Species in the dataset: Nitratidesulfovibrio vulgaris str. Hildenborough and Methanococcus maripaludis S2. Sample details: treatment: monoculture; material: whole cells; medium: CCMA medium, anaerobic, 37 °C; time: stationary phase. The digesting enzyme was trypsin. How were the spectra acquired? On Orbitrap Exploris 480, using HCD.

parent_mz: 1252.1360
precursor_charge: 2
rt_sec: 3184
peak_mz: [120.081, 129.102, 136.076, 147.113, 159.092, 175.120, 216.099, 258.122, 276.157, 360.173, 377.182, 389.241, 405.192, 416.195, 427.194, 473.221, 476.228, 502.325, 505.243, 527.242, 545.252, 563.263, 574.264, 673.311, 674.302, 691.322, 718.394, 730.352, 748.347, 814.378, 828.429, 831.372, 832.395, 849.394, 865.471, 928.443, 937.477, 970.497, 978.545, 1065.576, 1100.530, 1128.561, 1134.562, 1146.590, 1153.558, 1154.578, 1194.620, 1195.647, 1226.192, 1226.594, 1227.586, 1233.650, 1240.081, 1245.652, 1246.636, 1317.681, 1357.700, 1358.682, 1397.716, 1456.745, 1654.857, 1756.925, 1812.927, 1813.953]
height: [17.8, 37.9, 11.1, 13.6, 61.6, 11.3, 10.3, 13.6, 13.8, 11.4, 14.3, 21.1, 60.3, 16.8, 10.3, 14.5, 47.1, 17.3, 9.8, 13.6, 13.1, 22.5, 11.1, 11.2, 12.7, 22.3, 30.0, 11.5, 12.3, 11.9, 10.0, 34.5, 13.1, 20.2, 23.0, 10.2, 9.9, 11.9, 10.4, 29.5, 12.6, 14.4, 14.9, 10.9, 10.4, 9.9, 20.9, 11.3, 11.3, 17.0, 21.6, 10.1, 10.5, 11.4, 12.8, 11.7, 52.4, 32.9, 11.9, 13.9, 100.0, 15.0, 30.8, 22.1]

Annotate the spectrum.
[(147.113, "y1 +K"), (276.157, "y2 +E"), (389.241, "y3 +I"), (502.325, "y4 +I"), (718.394, "y6 +SE"), (865.471, "y7 +F"), (978.545, "y8 +L"), (1065.576, "y9 +S"), (1194.620, "y10 +E"), (1357.700, "y11 +Y"), (1456.745, "y12 +V"), (1654.857, "y14 +PT"), (1812.927, "y16 +GT"), (405.192, "b3 +FAW"), (476.228, "b4 +A"), (563.263, "b5 +S"), (691.322, "b6 +Q"), (748.347, "b7 +G"), (849.394, "b8 +T"), (129.102, "y1-H2O"), (1134.562, "y20-NH3 2+"), (545.252, "b5-H2O"), (673.311, "b6-H2O"), (674.302, "b6-NH3"), (831.372, "b8-H2O"), (928.443, "b9-H2O"), (1128.561, "b11-H2O"), (216.099, "SQ internal"), (258.122, "AW internal"), (416.195, "AWAS internal"), (120.081, "immonium F"), (136.076, "immonium Y"), (159.092, "immonium W")]

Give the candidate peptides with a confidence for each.
FAWASQGTPTVYESLFSEIIEK 99%

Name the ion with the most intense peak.
The signal at m/z 1654.857 is annotated y14: the last 14 residues (PTVYESLFSEIIEK), charge 1+.

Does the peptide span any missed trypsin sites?
No site was missed.